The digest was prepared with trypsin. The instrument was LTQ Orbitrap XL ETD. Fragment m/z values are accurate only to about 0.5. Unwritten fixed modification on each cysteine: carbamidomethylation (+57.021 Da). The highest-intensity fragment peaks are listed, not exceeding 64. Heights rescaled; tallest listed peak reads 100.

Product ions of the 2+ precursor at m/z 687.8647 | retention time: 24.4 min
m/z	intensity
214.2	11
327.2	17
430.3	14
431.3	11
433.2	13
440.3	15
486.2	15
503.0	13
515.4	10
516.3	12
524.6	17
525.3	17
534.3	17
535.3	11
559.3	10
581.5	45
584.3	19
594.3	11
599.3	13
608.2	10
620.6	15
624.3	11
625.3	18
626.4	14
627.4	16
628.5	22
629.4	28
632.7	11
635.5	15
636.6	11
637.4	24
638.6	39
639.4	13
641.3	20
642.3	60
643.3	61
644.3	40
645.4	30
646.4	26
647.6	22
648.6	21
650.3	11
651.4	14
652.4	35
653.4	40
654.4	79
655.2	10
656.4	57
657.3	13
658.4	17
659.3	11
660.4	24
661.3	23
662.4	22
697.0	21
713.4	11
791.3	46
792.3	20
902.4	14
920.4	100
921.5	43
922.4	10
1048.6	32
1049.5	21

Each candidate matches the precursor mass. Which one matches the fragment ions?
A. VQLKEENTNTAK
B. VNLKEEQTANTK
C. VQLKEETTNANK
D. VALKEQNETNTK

VNLKEEQTANTK (B). How many b and y ions match? 4 for A, 13 for B, 2 for C and 1 for D.

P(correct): 99%
Marked peaks: 214.2 b2; 327.2 b3; 433.2 y4; 534.3 y5; 581.5 y10++; 584.3 b5; 638.6 y11++; 713.4 b6; 791.3 y7; 792.3 y7 iso1; 902.4 y8-H2O; 920.4 y8; 921.5 y8 iso1; 1048.6 y9; 1049.5 y9 iso1